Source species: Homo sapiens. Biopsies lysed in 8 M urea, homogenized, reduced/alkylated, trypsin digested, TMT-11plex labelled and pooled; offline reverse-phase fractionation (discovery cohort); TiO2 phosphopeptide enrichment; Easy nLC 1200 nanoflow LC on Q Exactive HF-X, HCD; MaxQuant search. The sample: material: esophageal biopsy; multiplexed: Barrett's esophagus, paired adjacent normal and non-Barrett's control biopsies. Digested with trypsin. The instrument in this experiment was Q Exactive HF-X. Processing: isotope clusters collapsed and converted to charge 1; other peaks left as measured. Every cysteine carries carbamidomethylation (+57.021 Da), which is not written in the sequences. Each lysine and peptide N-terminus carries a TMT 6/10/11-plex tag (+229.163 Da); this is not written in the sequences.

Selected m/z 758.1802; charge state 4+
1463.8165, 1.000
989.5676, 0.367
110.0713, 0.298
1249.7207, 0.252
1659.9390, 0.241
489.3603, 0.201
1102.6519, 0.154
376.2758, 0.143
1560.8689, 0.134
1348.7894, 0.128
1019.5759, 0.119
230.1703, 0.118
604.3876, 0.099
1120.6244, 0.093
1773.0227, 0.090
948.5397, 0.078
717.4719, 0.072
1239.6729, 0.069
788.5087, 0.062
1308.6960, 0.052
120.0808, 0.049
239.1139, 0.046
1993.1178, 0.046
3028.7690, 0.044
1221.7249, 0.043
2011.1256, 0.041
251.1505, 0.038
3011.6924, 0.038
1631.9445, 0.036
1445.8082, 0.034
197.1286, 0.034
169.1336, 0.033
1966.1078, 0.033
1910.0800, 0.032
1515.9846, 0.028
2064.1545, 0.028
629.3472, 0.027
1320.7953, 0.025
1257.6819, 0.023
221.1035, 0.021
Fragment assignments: 376.2758 is y1 | 489.3603 is y2 | 604.3876 is y3 | 717.4719 is y4 | 788.5087 is y5 | 948.5397 is y6 | 1019.5759 is y7 | 1120.6244 is y8 | 1257.6819 is y9 | 629.3472 is y9^2+ | 989.5676 is b5 | 1102.6519 is b6 | 1249.7207 is b7 | 1348.7894 is b8 | 1463.8165 is b9 | 1560.8689 is b10 | 1659.9390 is b11 | 1773.0227 is b12 | 1910.0800 is b13 | 2011.1256 is b14 | 1239.6729 is y9-18 | 1445.8082 is b9-18 | 1993.1178 is b14-18 | 2064.1545 is b15-18 | 1221.7249 is a7 | 1320.7953 is a8 | 1631.9445 is a11 | 169.1336 is internal-PV-28 | 197.1286 is internal-PV | 221.1035 is internal-HT-18 | 239.1139 is internal-HT | 251.1505 is internal-LH | 110.0713 is imm H | 120.0808 is imm F | 230.1703 is cleaved tag
Proposed peptide: ESKADIFVDPVLHTACALDIK
Posterior probability: 0.99
Monoisotopic mass: 3028.6876 Da
Bonds covered: 16 of 20
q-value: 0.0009
Taxon: Homo sapiens